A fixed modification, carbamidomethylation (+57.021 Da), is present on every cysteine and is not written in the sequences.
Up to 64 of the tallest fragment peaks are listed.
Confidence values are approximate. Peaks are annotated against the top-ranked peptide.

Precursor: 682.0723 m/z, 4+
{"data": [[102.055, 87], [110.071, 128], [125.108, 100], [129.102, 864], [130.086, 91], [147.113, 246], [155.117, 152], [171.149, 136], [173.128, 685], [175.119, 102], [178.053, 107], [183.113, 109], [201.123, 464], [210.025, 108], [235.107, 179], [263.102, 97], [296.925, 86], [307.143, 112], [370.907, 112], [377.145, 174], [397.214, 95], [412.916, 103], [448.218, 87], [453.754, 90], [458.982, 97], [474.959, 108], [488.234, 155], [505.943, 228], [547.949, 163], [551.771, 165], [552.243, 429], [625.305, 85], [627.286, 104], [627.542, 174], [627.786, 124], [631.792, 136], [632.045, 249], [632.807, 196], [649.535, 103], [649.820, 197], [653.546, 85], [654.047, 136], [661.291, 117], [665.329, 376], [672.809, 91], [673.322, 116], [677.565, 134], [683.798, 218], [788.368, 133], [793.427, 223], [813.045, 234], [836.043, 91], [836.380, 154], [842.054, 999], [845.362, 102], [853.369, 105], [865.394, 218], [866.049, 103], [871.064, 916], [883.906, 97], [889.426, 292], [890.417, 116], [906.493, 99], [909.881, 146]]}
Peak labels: 102.06 -> imm E | 129.10 -> y(1)-H2O | 130.09 -> y(1)-NH3 | 147.11 -> y(1) | 173.13 -> a(2) | 183.11 -> b(2)-H2O | 201.12 -> b(2) | 307.14 -> y(2) | 377.15 -> y(3)-NH3 | 397.21 -> y(7)++ | 453.75 -> y(8)++ | 552.24 -> y(5) | 631.79 -> y(22)++++ | 632.05 -> y(22)++++ isotope | 632.81 -> y(11)++ | 653.55 -> y(23)++++ | 665.33 -> y(6) | 673.32 -> b(12)++ | 677.57 -> parent-NH3++++ | 793.43 -> y(7) | 813.05 -> y(21)+++ | 842.05 -> y(22)+++ | 845.36 -> b(15)++ | 871.06 -> y(23)+++ | 906.49 -> y(8) | 909.88 -> b(16)++
Proposed peptide: LSSGNEENKKEEDNDEIKIGTSCK isolated at M+1
Conf.: strong, 90%
Modifications: only the fixed ones
Theoretical neutral mass: 2723.2556 Da
Matched intensity: 60%
Protein match: Cysteine and histidine-rich domain-containing protein 1 (CHORDC1, Q9UHD1)
Protein positions: 135-158
Observed mass: 2724.260 Da (M+1 peak)
Residues the ladder does not order: G4-E12, N14-D15, G20-S22

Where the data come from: The sample was taken from Homo sapiens. Sample conditions: strain: primary erythroid progenitor (CFU-E) cells; material: whole cell lysate; clinical group: healthy donor; treatment: unstimulated, growth factor deprived; method: label-free LC-MS/MS, Q Exactive. The peptides result from digestion with trypsin. Dissociation method: HCD.